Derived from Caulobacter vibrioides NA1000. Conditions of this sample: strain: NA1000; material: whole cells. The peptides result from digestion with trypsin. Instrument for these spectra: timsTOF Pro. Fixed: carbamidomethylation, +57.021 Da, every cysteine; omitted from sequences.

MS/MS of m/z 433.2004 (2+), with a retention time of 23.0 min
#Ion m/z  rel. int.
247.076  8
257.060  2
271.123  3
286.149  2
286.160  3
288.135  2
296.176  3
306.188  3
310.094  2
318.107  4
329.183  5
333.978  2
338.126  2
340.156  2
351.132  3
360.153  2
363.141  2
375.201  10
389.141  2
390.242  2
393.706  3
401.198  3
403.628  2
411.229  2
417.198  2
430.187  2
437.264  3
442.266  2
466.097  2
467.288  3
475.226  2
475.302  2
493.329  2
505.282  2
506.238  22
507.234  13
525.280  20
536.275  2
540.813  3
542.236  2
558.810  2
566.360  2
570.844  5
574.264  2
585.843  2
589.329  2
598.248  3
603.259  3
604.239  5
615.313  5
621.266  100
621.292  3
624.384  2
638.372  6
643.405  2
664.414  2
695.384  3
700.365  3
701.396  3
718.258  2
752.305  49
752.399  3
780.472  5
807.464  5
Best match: LMDMAER [0.99]
Elemental formula: C34H60N10O12S2 | Matched intensity: 53% | Bond coverage: 4 of 6 | Protein match: Acetyl-coenzyme A carboxylase carboxyl transferase subunit alpha (accA, B8H2N7) | Observed mass: 864.386 Da
Annotated peaks: y5 621.266, y6 752.305, y4 506.238, y3 375.201, MD internal 247.076, y5-NH3 604.239, y5-H2O 603.259, y2-H2O 286.149